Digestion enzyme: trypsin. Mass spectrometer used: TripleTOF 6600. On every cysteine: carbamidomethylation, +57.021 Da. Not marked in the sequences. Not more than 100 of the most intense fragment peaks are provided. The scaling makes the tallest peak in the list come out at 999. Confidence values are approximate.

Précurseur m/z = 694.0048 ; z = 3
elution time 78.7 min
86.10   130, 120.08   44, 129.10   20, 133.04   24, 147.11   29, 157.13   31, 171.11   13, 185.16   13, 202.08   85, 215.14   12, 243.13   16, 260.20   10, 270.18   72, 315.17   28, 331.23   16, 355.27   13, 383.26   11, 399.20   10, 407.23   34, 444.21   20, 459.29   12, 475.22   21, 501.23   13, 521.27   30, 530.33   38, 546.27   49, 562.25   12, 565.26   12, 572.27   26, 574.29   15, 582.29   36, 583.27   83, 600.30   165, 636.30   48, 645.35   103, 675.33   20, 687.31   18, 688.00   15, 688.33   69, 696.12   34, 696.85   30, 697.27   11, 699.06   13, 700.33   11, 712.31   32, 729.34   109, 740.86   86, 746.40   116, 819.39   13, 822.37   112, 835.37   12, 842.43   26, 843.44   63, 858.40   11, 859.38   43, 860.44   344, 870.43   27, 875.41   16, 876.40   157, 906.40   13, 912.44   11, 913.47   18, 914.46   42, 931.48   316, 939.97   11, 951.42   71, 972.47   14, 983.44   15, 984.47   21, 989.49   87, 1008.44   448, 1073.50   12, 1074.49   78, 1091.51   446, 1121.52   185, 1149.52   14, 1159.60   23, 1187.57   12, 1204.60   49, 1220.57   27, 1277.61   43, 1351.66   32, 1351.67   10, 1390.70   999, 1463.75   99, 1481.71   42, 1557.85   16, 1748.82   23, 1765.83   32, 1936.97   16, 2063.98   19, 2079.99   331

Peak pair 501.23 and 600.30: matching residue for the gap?
A difference of 99.07 is observed; it matches valine (V), residue mass 99.07.

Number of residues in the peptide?
It contains 19 residues.

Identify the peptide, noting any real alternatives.
SNIEGVEFICANTDAQALK
Probability: 0.99

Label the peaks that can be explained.
| m/z | ion |
|---|---|
| 1091.51 | y10+ |
| 860.44 | y8+ |
| 2079.99 | precursor+ |
| 931.48 | y9+ |
| 1121.52 | a10+ |
| 600.30 | b6+ |
| 876.40 | b8+ |
| 86.10 | Imm-L/I |
| 746.40 | y7+ |
| 729.34 | b7+ |
| 645.35 | y6+ |
| 989.49 | b9+ |
| 740.86 | y13++ |
| 202.08 | b2+ |
| 583.27 | b6-NH3+ |
| 1074.49 | y10-NH3+ |
| 688.33 | precursor-NH3+++ |
| 546.27 | y10++ |
| 1204.60 | y11+ |
| 120.08 | Imm-F |
| 859.38 | b8-NH3+ |
| 914.46 | y9-NH3+ |
| 530.33 | y5+ |
| 582.29 | b6-H2O+ |
| 712.31 | b7-NH3+ |
| 1765.83 | y16+ |
| 147.11 | y1+ |
| 315.17 | b3+ |
| 1220.57 | b11+ |
| 842.43 | y8-H2O+ |
| 1748.82 | y16-NH3+ |
| 129.10 | y1-H2O+ |
| 444.21 | b4+ |
| 913.47 | y9-H2O+ |
| 331.23 | y3+ |
| 688.00 | precursor-H2O+++ |
| 1149.52 | b10+ |
| 972.47 | b9-NH3+ |
| 501.23 | b5+ |
| 1073.50 | y10-H2O+ |
| 459.29 | y4+ |
| 1187.57 | y11-NH3+ |
| 939.97 | y17++ |
| 858.40 | b8-H2O+ |
| 1351.67 | y12+ |
| 260.20 | y2+ |

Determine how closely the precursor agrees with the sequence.
The calculated value is m/z 694.0054, and the resulting error is -0.8 ppm.

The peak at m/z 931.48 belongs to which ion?
m/z 931.48 is due to y9+, that is, the last 9 residues (ANTDAQALK), charge 1+.

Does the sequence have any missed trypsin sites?
Missed sites: 0.